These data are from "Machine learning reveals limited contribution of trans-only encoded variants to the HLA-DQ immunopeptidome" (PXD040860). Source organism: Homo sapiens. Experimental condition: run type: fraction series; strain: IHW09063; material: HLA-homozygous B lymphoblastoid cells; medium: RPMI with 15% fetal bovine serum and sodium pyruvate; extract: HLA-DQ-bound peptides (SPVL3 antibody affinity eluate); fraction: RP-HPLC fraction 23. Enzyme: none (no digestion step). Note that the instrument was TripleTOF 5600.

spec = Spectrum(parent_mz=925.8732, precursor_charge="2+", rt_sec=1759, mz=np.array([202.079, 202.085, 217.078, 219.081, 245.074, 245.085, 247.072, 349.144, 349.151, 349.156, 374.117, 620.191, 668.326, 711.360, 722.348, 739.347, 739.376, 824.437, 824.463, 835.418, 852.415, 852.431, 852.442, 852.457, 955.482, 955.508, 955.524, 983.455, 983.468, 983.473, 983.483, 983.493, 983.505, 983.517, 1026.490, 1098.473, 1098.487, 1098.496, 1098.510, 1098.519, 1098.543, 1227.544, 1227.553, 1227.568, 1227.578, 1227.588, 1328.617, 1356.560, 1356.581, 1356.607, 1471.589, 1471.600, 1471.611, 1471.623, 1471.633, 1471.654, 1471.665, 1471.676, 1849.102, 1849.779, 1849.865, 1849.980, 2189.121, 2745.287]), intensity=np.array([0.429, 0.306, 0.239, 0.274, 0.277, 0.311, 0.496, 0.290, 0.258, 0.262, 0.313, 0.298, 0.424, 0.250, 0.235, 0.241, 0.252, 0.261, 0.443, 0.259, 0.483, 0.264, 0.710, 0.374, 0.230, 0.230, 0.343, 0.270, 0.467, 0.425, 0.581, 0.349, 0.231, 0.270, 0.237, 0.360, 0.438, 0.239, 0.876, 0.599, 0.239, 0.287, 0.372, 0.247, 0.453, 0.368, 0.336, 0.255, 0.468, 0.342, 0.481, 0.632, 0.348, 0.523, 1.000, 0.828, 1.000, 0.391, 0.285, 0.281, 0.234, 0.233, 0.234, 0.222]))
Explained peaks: {"202.085": "b2", "349.151": "b3", "668.326": "b5", "711.360": "a6", "739.347": "b6", "824.437": "a7", "835.418": "b7-NH3", "852.431": "b7", "955.482": "a8", "983.473": "b8", "1098.510": "b9", "1227.544": "b10", "1356.581": "b11", "1471.611": "b12"}
Putative IDs: {"SNFYRALMDEEDMDD": "high"}
Calculated mass: 1849.7135 Da; Mass error: +9.9 ppm; Explained intensity: 20%; Bond coverage: 10 of 14; Organism: Homo sapiens; Measured neutral mass: 1849.732 Da; Order taken from the database: S1-N2, Y4-R5, M13-D15